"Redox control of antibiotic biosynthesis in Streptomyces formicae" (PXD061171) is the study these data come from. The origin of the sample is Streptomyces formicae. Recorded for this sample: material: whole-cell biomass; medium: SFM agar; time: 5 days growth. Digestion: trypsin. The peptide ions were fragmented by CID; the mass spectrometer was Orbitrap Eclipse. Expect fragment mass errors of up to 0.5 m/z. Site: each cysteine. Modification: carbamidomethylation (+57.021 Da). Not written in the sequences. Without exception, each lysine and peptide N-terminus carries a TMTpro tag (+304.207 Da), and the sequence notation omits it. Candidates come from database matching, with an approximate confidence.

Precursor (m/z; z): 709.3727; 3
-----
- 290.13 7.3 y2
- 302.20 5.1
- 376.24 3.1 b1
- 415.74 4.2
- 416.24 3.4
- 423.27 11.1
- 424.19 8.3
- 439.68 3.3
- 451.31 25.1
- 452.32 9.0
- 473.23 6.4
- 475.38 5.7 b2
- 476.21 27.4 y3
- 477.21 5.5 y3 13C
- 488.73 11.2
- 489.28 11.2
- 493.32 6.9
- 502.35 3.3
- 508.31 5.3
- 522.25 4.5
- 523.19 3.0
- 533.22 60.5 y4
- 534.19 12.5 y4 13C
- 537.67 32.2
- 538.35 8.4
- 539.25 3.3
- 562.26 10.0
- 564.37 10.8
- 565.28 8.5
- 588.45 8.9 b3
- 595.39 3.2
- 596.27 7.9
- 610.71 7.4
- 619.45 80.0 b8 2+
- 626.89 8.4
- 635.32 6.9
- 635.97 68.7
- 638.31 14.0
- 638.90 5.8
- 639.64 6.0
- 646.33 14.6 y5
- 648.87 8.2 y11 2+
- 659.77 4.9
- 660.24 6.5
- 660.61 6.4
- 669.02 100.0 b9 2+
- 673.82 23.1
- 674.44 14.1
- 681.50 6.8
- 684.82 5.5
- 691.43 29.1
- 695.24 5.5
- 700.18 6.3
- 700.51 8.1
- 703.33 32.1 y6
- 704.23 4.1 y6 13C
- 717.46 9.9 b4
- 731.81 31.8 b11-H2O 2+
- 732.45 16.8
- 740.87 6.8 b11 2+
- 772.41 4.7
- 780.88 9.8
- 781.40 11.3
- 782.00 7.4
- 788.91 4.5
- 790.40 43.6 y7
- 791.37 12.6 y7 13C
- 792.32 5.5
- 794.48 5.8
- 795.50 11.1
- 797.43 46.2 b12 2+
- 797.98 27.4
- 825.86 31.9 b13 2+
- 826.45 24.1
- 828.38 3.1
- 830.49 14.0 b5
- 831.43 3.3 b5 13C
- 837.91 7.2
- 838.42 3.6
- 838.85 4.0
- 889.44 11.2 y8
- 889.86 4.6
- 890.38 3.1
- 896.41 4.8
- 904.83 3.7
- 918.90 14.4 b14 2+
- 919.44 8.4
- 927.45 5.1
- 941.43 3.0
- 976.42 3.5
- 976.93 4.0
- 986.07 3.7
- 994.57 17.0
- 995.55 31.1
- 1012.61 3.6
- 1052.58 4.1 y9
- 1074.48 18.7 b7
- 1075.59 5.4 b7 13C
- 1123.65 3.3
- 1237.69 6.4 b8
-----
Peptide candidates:
1. AVLEIDEYVSGLGWDR - 0.99
Theoretical neutral mass: 2125.1016 Da; Backbone bonds with an ion: 13 of 15; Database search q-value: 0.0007; Species: Streptomyces formicae; Precursor neutral mass: 2125.096 Da; Residues the ladder does not order: D6-E7, D15-R16